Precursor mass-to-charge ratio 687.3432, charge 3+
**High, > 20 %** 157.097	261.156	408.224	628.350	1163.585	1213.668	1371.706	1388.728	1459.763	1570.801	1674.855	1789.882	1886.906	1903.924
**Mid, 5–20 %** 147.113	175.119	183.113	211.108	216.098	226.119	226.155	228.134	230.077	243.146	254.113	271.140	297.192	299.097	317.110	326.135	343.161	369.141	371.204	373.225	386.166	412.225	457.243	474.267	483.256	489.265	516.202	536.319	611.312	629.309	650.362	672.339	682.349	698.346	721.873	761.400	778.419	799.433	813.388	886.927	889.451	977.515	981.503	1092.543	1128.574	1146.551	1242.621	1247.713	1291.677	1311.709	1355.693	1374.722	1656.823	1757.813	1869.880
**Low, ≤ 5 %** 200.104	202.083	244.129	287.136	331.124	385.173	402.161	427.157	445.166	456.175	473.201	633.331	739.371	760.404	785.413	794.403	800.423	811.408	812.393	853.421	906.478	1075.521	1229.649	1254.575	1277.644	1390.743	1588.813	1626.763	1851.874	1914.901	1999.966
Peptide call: [+43.0058]-LNDSQAPKADAQQNKFNK
ID confidence: probable
Competing matches: none in contention
Modified residues: carbamylation on the N-terminus
Elemental formula: C86H138N28O31
Intensity explained: 67%
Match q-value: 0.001
Protein's organism: Staphylococcus aureus
Residues whose order the peaks leave open: none
Annotated peaks:
147.113 → y1
157.097 → b1
200.104 → internal QA
202.083 → internal ND-CO
216.098 → internal SQ
226.155 → internal PK
230.077 → internal ND
243.146 → a2
244.129 → y2-NH3
254.113 → b2-NH3
261.156 → y2
271.140 → b2
287.136 → internal SQA
297.192 → internal APK
299.097 → internal NDS-H2O
317.110 → internal NDS
331.124 → internal DSQ
369.141 → b3-NH3
371.204 → internal QNK
386.166 → b3
402.161 → internal DSQA
408.224 → y3
445.166 → internal NDSQ
456.175 → b4-NH3
473.201 → b4
483.256 → internal PKADA
489.265 → y8^2+
536.319 → y4
611.312 → internal PKADAQ
633.331 → y5-NH3
650.362 → y5
721.873 → y13-NH3^2+
761.400 → y6-NH3
778.419 → y6
785.413 → y14-H2O^2+
886.927 → y16-NH3^2+
889.451 → y7-NH3
906.478 → y7
977.515 → y8
1075.521 → y9-NH3
1092.543 → y9
1146.551 → y10-NH3
1163.585 → y10
1291.677 → y11
1371.706 → y12-NH3
1388.728 → y12
1459.763 → y13
1570.801 → y14-NH3
1674.855 → y15
1789.882 → y16
1886.906 → y17-NH3
1903.924 → y17

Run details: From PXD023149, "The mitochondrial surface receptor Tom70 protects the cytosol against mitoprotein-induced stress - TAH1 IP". This one is from Saccharomyces cerevisiae. Experimental condition: material: cell lysate; extract: GFP-Trap immunoprecipitate. Proteins were cut into peptides with trypsin. What were the spectra measured on? Q Exactive HF. Processing: isotope clusters collapsed and converted to charge 1; other peaks left as measured.